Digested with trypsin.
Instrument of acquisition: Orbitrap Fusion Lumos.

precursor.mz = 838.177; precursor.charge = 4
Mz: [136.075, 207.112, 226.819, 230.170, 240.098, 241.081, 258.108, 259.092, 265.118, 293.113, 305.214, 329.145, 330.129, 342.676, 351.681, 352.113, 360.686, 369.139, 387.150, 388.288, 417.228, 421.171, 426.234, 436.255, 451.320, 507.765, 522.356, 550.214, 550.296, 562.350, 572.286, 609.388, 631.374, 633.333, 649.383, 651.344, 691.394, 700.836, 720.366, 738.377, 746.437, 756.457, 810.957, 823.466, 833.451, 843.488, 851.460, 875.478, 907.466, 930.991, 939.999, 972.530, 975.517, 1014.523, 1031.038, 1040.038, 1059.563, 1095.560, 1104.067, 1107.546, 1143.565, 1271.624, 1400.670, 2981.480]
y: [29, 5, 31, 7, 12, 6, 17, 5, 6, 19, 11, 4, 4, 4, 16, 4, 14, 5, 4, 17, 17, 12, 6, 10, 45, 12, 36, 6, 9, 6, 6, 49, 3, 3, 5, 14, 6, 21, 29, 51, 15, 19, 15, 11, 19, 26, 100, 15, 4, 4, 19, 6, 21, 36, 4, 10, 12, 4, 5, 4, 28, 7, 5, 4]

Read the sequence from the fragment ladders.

The precursor m/z of 838.177 at charge 4+ translates to a neutral mass of 3348.679 Da.

y series (read from the C-terminus; start 19.018, water plus a proton):
y1 451.320: +432.302 = K(+304.21)
y2 522.356: +71.036 = A
y3 609.388: +87.032 = S
y4 756.457: +147.069 = F
y5 843.488: +87.031 = S
y6 972.530: +129.042 = E
y7 1059.563: +87.033 = S
What is left from the last y ion to MH+: 2290.12 = an unassigned stretch

Stepping through the b ions from the N-terminus, beginning from a proton (1.007):
b1 436.255: +435.248 = M with the terminal +304.21
b2 550.296: +114.041 = N
b3 651.344: +101.048 = T
b4 738.377: +87.033 = S
b5 851.460: +113.083 = L/I
b6 1014.523: +163.063 = Y
b7 1143.565: +129.042 = E
b8 1271.624: +128.059 = Q
b9 1400.670: +129.046 = E

b 1400.670 plus y 1059.563 differs from the neutral mass plus two protons by 890.46 = an unassigned stretch

Partial sequence: [+304.2071]-MNTSLYEQE[890.46]SESFSAK[+304.2071]. L = Leu or Ile.

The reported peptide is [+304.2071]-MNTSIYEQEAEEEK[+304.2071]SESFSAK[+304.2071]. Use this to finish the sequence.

890.46: AEEEK[+304.2071], 890.467 by calculation
Calculated mass 3348.685 Da; observed 3348.679 Da.

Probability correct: 99%
Ion assignments: 851.460 = b5; 738.377 = b4; 609.388 = y3; 451.320 = y1; 522.356 = y2; 1014.523 = b6; 720.366 = b4-H2O; 136.075 = imm(Y); 1143.565 = b7; 843.488 = y5; 975.517 = y12++; 939.999 = y11++; 833.451 = b5-H2O; 756.457 = y4; 293.113 = int. YE; 258.108 = int. EQ; 810.957 = y9++; 875.478 = y10++; 746.437 = y8++; 651.344 = b3; 1059.563 = y7; 421.171 = int. YEQ; 240.098 = int. EQ-H2O; 305.214 = cleaved tag; 823.466 = a5; 1040.038 = y13++; 436.255 = b1; 550.296 = b2; 1271.624 = b8; 691.394 = int. EEK[+304.2071]; 562.350 = int. EK[+304.2071]; 550.214 = int. YEQE; 265.118 = int. YE-CO; 972.530 = y6; 241.081 = int. EE-H2O; 1400.670 = b9; 369.139 = int. EQE-H2O; 259.092 = int. EE; 649.383 = int. EK[+304.2071]S; 1104.067 = y14++; 930.991 = y11-H2O++; 330.129 = int. EAE; 329.145 = int. QEA; 1095.560 = y14-NH3++; 387.150 = int. EQE; 1031.038 = y13-H2O++; 631.374 = int. EK[+304.2071]S-H2O; 633.333 = b3-H2O